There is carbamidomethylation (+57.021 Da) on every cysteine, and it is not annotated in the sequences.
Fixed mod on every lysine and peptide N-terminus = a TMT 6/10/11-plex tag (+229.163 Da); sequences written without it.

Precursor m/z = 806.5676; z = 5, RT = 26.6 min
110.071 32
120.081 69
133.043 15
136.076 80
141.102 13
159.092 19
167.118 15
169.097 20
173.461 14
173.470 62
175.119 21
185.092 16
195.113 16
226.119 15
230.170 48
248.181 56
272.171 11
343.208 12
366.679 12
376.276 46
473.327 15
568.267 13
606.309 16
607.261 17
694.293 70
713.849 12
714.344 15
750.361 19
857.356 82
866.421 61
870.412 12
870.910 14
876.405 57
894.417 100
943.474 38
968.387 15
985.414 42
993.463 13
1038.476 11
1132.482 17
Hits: {"DFGGSGGSPPPPPSGAQQFGHGAPSEYTFQYSNCTGR": "90%"}
PTMs: only the fixed ones | Chemical formula: C173[13C]4H251N48[15N]O58S | Precursor error: -0.2 ppm | Intensity explained: 69% | Protein: Peptidase C14 caspase domain-containing protein (CTHT_0074520, G0SI51) | Measured neutral mass: 4027.802 Da
Annotation: 175.119 = y1; 607.261 = y5; 694.293 = y6; 857.356 = y7; 985.414 = y8; 1132.482 = y9; 606.309 = b4; 750.361 = b6; 894.417 = b8; 968.387 = y8-17; 876.405 = b8-18; 866.421 = a8; 141.102 = int AP-28; 167.118 = int PP-28; 169.097 = int AP; 185.092 = int SP; 195.113 = int PP; 226.119 = int GAP; 110.071 = Imm-H; 120.081 = Imm-F; 133.043 = Imm-C(cam); 136.076 = Imm-Y; 230.170 = intact tag

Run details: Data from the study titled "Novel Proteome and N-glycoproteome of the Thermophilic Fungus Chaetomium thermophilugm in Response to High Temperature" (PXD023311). Taxon: Thermochaetoides thermophila. Recorded for this sample: strain: CGMCC 3.17990; material: mycelium; medium: CCM medium; time: 3 days growth; temperature: 30, 50 and 55 °C mixed in one TMT set; fraction: 4. The digest was prepared with trypsin. Fragmentation: HCD; instrument: Q Exactive Plus.